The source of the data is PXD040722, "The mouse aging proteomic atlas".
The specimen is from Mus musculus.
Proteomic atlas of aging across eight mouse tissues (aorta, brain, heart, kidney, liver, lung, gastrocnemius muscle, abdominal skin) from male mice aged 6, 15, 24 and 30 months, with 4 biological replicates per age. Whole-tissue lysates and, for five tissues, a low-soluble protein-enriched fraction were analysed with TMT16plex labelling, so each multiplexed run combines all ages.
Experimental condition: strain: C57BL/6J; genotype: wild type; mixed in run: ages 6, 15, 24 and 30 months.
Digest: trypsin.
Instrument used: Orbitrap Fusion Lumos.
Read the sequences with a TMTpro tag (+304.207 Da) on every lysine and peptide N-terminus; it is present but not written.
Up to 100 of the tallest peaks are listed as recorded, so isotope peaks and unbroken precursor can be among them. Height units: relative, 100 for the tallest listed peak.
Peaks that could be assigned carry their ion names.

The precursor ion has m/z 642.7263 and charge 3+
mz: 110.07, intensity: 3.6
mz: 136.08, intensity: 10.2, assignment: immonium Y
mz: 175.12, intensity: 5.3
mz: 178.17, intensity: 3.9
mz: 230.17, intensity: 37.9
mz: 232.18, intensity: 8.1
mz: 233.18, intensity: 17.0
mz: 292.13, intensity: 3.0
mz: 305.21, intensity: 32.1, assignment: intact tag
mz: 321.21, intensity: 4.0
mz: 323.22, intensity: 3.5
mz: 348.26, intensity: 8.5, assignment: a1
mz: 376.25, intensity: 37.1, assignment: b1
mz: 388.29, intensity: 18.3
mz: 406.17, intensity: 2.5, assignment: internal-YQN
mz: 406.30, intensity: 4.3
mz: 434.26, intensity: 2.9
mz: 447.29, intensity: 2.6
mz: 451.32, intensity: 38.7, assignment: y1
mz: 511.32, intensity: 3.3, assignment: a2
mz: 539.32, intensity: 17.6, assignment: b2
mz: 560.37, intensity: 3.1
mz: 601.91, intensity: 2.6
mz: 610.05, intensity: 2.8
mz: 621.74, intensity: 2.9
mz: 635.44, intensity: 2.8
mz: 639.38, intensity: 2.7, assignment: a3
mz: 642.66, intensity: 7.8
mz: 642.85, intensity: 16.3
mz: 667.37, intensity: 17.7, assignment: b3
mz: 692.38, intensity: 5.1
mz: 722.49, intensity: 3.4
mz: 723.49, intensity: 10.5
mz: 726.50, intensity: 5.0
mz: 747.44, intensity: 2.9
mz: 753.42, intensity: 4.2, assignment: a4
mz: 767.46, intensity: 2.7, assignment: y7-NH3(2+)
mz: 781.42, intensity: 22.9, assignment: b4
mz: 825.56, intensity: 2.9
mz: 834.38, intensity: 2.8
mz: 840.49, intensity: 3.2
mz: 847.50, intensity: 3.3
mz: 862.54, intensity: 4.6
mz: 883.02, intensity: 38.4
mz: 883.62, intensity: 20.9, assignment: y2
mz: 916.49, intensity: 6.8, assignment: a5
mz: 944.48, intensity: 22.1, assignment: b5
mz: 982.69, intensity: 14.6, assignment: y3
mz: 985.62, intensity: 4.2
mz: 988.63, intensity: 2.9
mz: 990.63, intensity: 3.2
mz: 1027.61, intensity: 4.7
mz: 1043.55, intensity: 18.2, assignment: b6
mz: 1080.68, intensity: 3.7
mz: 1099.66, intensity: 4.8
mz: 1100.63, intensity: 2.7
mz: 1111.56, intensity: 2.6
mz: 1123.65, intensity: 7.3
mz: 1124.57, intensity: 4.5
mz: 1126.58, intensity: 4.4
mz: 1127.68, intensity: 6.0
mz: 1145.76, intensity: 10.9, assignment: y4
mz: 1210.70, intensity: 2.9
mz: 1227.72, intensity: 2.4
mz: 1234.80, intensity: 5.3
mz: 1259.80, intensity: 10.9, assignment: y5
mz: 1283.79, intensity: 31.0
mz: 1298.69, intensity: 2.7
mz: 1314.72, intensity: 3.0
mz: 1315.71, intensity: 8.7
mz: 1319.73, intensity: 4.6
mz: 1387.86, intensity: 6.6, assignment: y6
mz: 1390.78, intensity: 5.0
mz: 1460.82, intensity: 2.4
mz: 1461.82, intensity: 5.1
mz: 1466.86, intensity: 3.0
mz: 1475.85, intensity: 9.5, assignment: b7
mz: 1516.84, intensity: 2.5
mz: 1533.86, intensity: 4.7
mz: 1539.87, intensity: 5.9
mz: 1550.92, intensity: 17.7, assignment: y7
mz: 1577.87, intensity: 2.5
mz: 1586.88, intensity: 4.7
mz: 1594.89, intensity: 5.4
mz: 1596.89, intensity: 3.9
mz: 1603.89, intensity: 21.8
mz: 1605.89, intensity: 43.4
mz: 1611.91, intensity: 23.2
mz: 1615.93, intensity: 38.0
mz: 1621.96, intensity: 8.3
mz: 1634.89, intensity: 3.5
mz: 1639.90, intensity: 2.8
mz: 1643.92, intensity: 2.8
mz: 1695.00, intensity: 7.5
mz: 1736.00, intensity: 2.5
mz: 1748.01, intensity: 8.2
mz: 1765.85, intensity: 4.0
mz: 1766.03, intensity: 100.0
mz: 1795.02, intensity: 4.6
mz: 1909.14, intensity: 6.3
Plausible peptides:
* AYQNYVKK: firm
Error: +0.8 ppm; Intensity explained: 34%; Bond coverage: 7 of 7; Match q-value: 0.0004; Protein: Neprilysin (Mme, Q61391); Residues: 661-668; Order taken from the database: none